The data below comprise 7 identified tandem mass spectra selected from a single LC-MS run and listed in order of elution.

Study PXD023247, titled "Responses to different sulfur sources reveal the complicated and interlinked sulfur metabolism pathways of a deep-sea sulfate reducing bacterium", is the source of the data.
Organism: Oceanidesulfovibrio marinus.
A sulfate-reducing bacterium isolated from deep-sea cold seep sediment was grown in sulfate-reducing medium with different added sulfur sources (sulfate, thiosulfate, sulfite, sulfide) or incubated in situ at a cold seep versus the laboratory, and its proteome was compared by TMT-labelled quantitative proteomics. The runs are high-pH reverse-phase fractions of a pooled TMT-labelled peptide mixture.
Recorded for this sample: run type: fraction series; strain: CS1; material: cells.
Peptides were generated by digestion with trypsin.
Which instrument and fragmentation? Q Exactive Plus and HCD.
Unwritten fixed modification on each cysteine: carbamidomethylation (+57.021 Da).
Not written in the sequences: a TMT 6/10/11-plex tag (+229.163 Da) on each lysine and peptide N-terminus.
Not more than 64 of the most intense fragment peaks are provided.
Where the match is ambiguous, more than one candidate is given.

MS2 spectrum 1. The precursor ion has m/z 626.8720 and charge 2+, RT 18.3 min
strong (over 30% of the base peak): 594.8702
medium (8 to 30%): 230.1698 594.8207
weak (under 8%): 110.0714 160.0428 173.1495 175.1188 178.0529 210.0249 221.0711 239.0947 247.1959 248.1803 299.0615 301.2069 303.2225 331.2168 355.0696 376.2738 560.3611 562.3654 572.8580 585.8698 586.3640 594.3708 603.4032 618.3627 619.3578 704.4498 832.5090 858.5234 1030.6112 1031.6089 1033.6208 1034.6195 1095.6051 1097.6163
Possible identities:
1. TM[Oxidation]ATNLK (confidence 0.90)
Cleavages seen: 4 of 6; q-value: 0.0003
What each peak is:
- 376.2738: y1
- 603.4032: y3
- 704.4498: y4
- 331.2168: b1
- 858.5234: y6-CH4SO
- 303.2225: a1
- 594.8702: p-CH4SO^2
- 618.3627: p-NH3^2
- 230.1698: intact tag

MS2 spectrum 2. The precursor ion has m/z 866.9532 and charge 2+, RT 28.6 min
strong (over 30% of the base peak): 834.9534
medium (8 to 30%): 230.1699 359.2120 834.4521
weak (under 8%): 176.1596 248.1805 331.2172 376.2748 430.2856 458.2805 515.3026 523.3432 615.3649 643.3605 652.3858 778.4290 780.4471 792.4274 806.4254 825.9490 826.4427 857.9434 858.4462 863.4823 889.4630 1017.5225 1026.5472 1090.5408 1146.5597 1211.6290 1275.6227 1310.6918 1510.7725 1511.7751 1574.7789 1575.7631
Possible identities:
1. EVGQYM[Oxidation]QEFK (confidence 0.99)
Cleavages seen: 9 of 9; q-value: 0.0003; Protein match: UDP-glucose 6-dehydrogenase (DQK91_06730, A0A6P1ZMD2)
What each peak is:
- 376.2748: y1
- 523.3432: y2
- 652.3858: y3
- 780.4471: y4
- 1090.5408: y6
- 1275.6227: y8
- 359.2120: b1
- 458.2805: b2
- 515.3026: b3
- 643.3605: b4
- 806.4254: b5
- 863.4823: y5-CH4SO
- 1026.5472: y6-CH4SO
- 1211.6290: y8-CH4SO
- 1310.6918: y9-CH4SO
- 889.4630: b6-CH4SO
- 1017.5225: b7-CH4SO
- 1146.5597: b8-CH4SO
- 331.2172: a1
- 430.2856: a2
- 615.3649: a4
- 778.4290: a5
- 834.9534: p-CH4SO^2
- 857.9434: p-H2O^2
- 858.4462: p-NH3^2
- 230.1699: intact tag

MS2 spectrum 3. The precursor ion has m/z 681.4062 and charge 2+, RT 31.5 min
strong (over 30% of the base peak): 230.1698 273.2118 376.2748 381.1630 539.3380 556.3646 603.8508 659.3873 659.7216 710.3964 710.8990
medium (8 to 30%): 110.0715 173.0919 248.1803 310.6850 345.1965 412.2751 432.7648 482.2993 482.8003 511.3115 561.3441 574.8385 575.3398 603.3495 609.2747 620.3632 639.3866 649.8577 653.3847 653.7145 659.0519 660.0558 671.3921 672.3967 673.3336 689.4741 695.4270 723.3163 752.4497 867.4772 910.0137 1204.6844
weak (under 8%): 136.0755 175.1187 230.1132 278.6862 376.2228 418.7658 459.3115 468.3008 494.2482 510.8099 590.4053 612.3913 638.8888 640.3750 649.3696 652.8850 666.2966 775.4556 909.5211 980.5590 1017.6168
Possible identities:
1. DGGVDVTLK (confidence 0.90)
Cleavages seen: 4 of 8; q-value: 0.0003; Protein match: Flavodoxin (DQK91_10335, A0A6P1ZH82)
What each peak is:
- 376.2748: y1
- 590.4053: y3
- 689.4741: y4
- 1017.6168: y8
- 345.1965: b1
- 673.3336: b5
- 672.3967: p-H2O^2
- 230.1698: intact tag

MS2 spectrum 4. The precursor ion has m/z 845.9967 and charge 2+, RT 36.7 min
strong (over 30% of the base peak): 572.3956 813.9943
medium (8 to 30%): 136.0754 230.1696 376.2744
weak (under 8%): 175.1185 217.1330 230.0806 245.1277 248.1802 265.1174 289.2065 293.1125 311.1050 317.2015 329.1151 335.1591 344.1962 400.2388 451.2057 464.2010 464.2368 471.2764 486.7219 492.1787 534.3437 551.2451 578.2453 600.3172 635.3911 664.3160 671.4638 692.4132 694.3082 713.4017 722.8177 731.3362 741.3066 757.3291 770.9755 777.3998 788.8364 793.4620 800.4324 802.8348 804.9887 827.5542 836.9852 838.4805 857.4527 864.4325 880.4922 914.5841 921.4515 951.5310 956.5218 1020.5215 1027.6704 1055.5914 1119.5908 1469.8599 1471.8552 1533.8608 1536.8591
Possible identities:
1. SM[Oxidation]AELSGVVPVK (confidence 0.99)
Cleavages seen: 9 of 11; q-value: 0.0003
What each peak is:
- 376.2744: y1
- 572.3956: y3
- 671.4638: y4
- 827.5542: y6
- 914.5841: y7
- 1027.6704: y8
- 317.2015: b1
- 464.2368: b2
- 664.3160: b4
- 777.3998: b5
- 864.4325: b6
- 921.4515: b7
- 1020.5215: b8
- 1119.5908: b9
- 400.2388: b2-CH4SO
- 471.2764: b3-CH4SO
- 600.3172: b4-CH4SO
- 713.4017: b5-CH4SO
- 800.4324: b6-CH4SO
- 857.4527: b7-CH4SO
- 956.5218: b8-CH4SO
- 1055.5914: b9-CH4SO
- 289.2065: a1
- 813.9943: p-CH4SO^2
- 836.9852: p-H2O^2
- 230.1696: intact tag

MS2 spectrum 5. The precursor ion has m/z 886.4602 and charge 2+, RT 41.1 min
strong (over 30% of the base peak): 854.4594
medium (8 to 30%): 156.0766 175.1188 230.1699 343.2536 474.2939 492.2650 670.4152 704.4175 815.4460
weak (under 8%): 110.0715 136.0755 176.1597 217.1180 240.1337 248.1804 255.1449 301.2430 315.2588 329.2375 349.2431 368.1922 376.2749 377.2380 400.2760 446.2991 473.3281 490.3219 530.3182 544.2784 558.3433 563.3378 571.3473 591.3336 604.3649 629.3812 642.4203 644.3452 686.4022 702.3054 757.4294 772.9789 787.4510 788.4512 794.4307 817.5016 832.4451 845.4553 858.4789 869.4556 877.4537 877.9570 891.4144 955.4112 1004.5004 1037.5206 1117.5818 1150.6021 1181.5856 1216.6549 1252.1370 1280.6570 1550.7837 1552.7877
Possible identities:
1. FDVIIGGM[Oxidation]STTTER (confidence 0.90)
Cleavages seen: 6 of 13; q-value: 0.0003; Protein match: Amino acid ABC transporter substrate-binding protein (DQK91_17565, A0A6P1ZCS0)
What each peak is:
- 175.1188: y1
- 955.4112: y9
- 1181.5856: y11
- 1280.6570: y12
- 377.2380: b1
- 492.2650: b2
- 591.3336: b3
- 704.4175: b4
- 817.5016: b5
- 891.4144: y9-CH4SO
- 1004.5004: y10-CH4SO
- 1117.5818: y11-CH4SO
- 1216.6549: y12-CH4SO
- 686.4022: b4-H2O
- 349.2431: a1
- 563.3378: a3
- 854.4594: p-CH4SO^2
- 877.4537: p-H2O^2
- 230.1699: intact tag
- 877.9570: p-H2O^2 M+1

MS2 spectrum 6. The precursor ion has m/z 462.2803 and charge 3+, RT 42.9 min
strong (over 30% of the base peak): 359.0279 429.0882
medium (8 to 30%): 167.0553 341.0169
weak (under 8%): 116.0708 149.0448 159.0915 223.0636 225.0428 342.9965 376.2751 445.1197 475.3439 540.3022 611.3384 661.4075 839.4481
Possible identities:
1. FYAIDAVK (confidence 0.90)
Cleavages seen: 6 of 7; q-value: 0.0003; Protein match: Pyruvate:ferredoxin oxidoreductase (nifJ, A0ABX6NC80)
What each peak is:
- 376.2751: y1
- 475.3439: y2
- 661.4075: y4
- 540.3022: b2
- 611.3384: b3
- 839.4481: b5

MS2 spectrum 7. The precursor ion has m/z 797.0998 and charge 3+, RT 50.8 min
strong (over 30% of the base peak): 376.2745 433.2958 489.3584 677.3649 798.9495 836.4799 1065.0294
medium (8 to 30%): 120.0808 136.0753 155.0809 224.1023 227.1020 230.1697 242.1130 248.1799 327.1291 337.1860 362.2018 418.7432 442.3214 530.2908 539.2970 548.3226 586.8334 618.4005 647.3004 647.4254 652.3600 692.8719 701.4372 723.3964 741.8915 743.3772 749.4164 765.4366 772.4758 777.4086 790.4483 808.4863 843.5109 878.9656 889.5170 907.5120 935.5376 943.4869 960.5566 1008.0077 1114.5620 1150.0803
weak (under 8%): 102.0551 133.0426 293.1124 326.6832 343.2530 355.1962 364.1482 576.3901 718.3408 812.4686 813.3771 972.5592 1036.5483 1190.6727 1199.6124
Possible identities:
1. HGIDALPGSLYEAAM[Oxidation]ELK (confidence 0.99)
Cleavages seen: 12 of 17; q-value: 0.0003
What each peak is:
- 376.2745: y1
- 489.3584: y2
- 618.4005: y3
- 765.4366: y4
- 907.5120: y6
- 1036.5483: y7
- 1199.6124: y8
- 652.3600: b4
- 326.6832: b4^2
- 723.3964: b5
- 362.2018: b5^2
- 836.4799: b6
- 418.7432: b6^2
- 539.2970: b9^2
- 1190.6727: b10
- 677.3649: b11^2
- 741.8915: b12^2
- 777.4086: b13^2
- 701.4372: y4-CH4SO
- 772.4758: y5-CH4SO
- 843.5109: y6-CH4SO
- 972.5592: y7-CH4SO
- 530.2908: b9-H2O^2
- 586.8334: b10-H2O^2
- 808.4863: a6
- 155.0809: int. PG
- 224.1023: int. PGS-H2O
- 242.1130: int. PGS
- 293.1124: int. YE
- 355.1962: int. LPGS
- 364.1482: int. YEA
- 647.3004: int. PGSLYE
- 102.0551: imm. E
- 136.0753: imm. Y
- 230.1697: intact tag
Looks chimeric with: IVPASDGRPFDLVCEENVAVLEDGK (4+, m/z 797.68): y2 433.2958, b2 442.3214, y3 548.3226, y5 790.4483, b6 812.4686, y6 889.5170, y7 960.5566